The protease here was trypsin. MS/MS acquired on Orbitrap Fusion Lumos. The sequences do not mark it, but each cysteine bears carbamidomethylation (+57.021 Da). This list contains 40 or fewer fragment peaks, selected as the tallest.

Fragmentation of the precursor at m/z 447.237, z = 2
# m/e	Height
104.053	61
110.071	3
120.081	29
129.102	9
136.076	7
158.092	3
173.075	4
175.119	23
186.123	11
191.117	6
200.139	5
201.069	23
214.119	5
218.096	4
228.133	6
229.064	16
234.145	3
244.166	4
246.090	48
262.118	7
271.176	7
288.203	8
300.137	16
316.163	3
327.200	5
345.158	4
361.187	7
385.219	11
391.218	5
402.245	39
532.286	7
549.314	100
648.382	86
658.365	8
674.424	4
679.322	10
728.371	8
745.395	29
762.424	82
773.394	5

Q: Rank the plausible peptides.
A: MNVFNIR (confident)

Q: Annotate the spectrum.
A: M immonium (104.053); F immonium (120.081); y1-NH3+ (158.092); y1+ (175.119); int(NV-CO) (186.123); int(NI-CO) (200.139); int(NV) (214.119); a2+ (218.096); int(NI) (228.133); b2-NH3+ (229.064); b2+ (246.090); int(FN) (262.118); y2-NH3+ (271.176); y2+ (288.203); b3+ (345.158); int(NVF) (361.187); y3-NH3+ (385.219); y3+ (402.245); y4-NH3+ (532.286); y4+ (549.314); y5+ (648.382); y6-NH3+ (745.395); y6+ (762.424)

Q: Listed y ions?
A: y1, y2, y3, y4, y5 and y6.

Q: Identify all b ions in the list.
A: b2 and b3.

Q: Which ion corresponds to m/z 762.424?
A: m/z 762.424, ion y6+, the last 6 residues (NVFNIR), charge 1+.